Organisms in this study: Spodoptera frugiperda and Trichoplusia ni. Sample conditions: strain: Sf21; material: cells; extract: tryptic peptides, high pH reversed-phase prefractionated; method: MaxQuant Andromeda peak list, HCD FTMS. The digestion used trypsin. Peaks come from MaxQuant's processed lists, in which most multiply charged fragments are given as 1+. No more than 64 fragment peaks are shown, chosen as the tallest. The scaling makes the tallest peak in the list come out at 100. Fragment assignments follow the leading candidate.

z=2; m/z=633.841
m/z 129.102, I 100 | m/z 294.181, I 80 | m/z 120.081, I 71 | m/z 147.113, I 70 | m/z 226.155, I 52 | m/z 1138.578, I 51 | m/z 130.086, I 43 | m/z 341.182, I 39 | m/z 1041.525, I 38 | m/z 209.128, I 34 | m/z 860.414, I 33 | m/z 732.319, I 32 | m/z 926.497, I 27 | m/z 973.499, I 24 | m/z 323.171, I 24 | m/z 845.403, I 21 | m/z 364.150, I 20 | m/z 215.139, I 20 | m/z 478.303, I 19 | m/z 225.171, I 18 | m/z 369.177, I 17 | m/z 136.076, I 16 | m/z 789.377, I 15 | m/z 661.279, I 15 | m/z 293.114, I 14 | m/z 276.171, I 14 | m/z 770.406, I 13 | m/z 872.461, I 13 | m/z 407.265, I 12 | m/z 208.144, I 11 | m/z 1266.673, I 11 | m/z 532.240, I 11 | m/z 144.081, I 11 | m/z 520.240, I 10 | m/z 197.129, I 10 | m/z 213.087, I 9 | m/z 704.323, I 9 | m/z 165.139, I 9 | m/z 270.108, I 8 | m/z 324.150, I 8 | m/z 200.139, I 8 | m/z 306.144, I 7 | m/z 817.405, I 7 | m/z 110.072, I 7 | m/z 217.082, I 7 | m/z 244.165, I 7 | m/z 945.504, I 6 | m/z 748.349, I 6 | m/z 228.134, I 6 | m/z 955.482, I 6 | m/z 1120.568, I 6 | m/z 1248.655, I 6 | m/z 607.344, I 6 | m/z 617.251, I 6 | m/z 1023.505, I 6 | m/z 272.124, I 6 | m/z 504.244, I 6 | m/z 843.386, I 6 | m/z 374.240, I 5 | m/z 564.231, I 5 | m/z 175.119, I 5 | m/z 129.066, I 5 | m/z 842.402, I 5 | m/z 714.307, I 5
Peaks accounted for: 120.08 [imm(F)]; 129.10 [y1-H2O]; 130.09 [y1-NH3]; 136.08 [imm(Y)]; 147.11 [y1]; 208.14 [b2-H2O]; 209.13 [b2-NH3]; 213.09 [PN[Deamidated] internal]; 226.16 [b2]; 270.11 [PN[Deamidated]G internal]; 272.12 [N[Deamidated]GV internal]; 276.17 [y2-H2O]; 293.11 [YE internal]; 294.18 [y2]; 323.17 [b3-H2O]; 341.18 [b3]; 364.15 [YEA internal]; 369.18 [PN[Deamidated]GV internal]; 407.27 [y3]; 478.30 [y4]; 532.24 [PN[Deamidated]GVY internal]; 607.34 [y5]; 661.28 [PN[Deamidated]GVYE internal]; 770.41 [y6]; 789.38 [b7]; 842.40 [b8-H2O]; 843.39 [b8-NH3]; 860.41 [b8]; 926.50 [y8]; 945.50 [a9]; 955.48 [b9-H2O]; 973.50 [b9]; 1023.51 [y9-H2O]; 1041.53 [y9]; 1120.57 [b10]; 1138.58 [y10]; 1266.67 [prec]
Matches:
1. KPN[Deamidated]GVYEAIFK, probability 99%
Mods: deamidation on N3 | Chemical formula: C60H91N13O17 | Monoisotopic mass: 1265.6656 Da | Cleavages seen: 9 of 10 | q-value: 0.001